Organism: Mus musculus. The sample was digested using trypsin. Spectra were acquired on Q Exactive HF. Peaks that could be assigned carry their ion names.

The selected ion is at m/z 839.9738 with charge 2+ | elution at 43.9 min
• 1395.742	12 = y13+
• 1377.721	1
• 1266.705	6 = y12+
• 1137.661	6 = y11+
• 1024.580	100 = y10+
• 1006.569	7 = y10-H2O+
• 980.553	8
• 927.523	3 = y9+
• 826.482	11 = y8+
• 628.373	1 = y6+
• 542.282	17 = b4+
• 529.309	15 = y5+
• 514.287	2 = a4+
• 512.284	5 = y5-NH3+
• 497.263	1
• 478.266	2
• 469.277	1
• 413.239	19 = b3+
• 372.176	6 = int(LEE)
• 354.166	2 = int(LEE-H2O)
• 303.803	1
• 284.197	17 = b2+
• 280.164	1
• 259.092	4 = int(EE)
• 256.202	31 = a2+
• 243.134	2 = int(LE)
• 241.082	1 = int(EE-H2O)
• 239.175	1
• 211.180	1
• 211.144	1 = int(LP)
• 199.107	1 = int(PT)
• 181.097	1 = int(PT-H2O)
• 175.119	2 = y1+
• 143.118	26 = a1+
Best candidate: (cam)-ILEELPTPTVPGSLR
Match probability: 70%
Observed mass: 1677.933 Da